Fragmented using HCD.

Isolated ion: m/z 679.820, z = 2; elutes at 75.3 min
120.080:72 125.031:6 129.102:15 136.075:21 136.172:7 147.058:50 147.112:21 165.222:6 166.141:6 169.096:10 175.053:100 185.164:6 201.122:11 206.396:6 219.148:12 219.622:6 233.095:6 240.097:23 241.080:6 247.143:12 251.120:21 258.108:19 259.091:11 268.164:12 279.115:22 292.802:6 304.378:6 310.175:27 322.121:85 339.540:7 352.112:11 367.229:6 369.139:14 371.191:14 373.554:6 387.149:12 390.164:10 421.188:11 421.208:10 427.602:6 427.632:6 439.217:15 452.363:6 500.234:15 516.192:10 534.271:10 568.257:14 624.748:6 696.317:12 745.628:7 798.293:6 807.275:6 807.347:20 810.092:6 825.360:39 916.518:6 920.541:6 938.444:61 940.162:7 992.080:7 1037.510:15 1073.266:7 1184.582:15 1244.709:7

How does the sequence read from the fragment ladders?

A neutral mass of 1357.625 Da follows from the precursor at m/z 679.820 with charge 2+.

With water plus a proton (19.018) as the starting point, the y ladder from the C-terminus reads:
y1 147.112: +128.094 = K
y2 310.175: +163.063 = Y
y3 439.217: +129.042 = E
y4 568.257: +129.040 = E
y5 696.317: +128.060 = Q
y6 825.360: +129.043 = E
y7 938.444: +113.084 = L/I
y8 1037.510: +99.066 = V
y9 1184.582: +147.072 = F
MH+ minus the last y ion: 174.05 = a gap consistent with S + S

b series, read from the N-terminus, beginning at a proton (1.007):
b ion 175.053: +174.046 = a gap consistent with S + S
b ion 322.121: +147.068 = F
b ion 421.188: +99.067 = V
b ion 534.271: +113.083 = L/I

From these steps alone: [174.046 Da]FVLEQEEYK. Mass does not tell L from I, so L stands for either.

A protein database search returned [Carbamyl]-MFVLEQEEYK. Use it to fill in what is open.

174.046 = [Carbamyl]-M (calculated 174.046)
Whole peptide: calculated 1357.622 Da, measured 1357.625.

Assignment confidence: confident
Ions assigned: b1 (175.053); b2 (322.121); immonium F (120.080); y7 (938.444); a1 (147.058); y6 (825.360); y2 (310.175); internal EQ-H2O (240.097); immonium Y (136.075); y1 (147.112); y6-H2O (807.347); internal EQ (258.108); y9 (1184.582); y1-H2O (129.102); y8 (1037.510); y3 (439.217); internal LEQE (500.234); internal LEQ (371.191); y4 (568.257); internal EQE-H2O (369.139); y5 (696.317); internal FV-CO (219.148); internal EQE (387.149); internal FV (247.143); b3 (421.188); internal EE (259.091); internal EQEE (516.192); y3-H2O (421.208); b4 (534.271); internal EE-H2O (241.080)